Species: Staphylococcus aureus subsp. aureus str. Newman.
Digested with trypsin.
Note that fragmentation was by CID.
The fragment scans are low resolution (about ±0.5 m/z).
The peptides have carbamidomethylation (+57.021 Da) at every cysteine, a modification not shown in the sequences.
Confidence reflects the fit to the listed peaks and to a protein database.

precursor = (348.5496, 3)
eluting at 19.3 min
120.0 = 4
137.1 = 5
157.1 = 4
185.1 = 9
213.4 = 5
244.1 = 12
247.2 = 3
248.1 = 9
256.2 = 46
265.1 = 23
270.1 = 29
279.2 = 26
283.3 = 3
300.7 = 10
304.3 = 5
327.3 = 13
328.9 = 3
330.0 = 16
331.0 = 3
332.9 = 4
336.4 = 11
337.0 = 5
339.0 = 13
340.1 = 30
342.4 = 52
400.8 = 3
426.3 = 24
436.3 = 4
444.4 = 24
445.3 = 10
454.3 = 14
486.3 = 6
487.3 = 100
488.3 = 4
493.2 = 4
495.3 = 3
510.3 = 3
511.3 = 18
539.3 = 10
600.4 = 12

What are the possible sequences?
{"K(+8.01)AHVIFGGAK(+8.01)": "99%"}

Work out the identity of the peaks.
487.3 (y(5)+), 340.1 (y(4)+), 279.2 (b(5)++), 426.3 (b(4)-H2O+), 444.4 (b(4)+), 265.1 (y(3)-H2O+), 454.3 (y(9)++), 327.3 (b(3)-H2O+), 600.4 (y(6)+), 244.1 (y(5)++), 300.7 (y(6)++), 137.1 (y(1)-H2O+), 120.0 (imm. F), 488.3 (y(5)+ M+1), 283.3 (y(3)+)

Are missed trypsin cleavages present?
There are none.

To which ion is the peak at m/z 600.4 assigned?
m/z 600.4: y(6)+, the last 6 residues (IFGGAK), charge 1+.